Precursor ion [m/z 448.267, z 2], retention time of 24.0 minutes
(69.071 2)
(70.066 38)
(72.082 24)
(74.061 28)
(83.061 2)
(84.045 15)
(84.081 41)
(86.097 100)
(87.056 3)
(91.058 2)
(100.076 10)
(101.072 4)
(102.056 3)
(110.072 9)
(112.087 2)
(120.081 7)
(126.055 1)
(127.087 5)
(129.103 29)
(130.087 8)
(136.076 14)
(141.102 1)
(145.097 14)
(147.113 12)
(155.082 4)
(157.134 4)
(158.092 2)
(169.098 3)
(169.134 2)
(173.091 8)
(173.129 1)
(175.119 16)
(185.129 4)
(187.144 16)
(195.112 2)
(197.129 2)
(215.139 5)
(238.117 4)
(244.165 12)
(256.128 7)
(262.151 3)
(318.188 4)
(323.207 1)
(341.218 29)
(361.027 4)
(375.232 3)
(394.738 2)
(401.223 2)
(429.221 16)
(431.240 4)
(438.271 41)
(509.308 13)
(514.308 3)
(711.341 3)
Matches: {"ATTIAPPPK": "very strong"}
Modified residues: none
Molecular formula: C41H70N10O12
Share of listed intensity explained: 71%
Stretches of unproven order: A1-T2, T3-I4
Peaks accounted for:
| m/z | ion |
|---|---|
| 70.066 | immonium P |
| 74.061 | immonium T |
| 84.081 | immonium K-NH3 |
| 86.097 | immonium L/I |
| 129.103 | y1-H2O |
| 130.087 | y1-NH3 |
| 141.102 | int(AP-CO) |
| 145.097 | a2 |
| 147.113 | y1 |
| 155.082 | b2-H2O |
| 157.134 | int(IA-CO) |
| 169.098 | int(AP) |
| 173.091 | b2 |
| 185.129 | int(IA) |
| 187.144 | int(TI-CO) |
| 195.112 | int(PP) |
| 197.129 | int(TI-H2O) |
| 215.139 | int(TI) |
| 244.165 | y2 |
| 256.128 | b3-H2O |
| 323.207 | y3-H2O |
| 341.218 | y3 |
| 438.271 | y4 |
| 509.308 | y5 |

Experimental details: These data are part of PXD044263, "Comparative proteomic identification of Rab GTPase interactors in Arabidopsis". The sample was obtained from Arabidopsis thaliana. The sample: strain: Col-0; material: roots; treatment: naphthyl acetic acid; dose: 5 µM; time: 3 days after treatment (17 days growth); medium: 0.3x Murashige and Skoog, 1% sucrose, liquid; extract: anti-GFP co-immunoprecipitation of crosslinked microsomes. enzyme=trypsin. These spectra were measured on Q Exactive.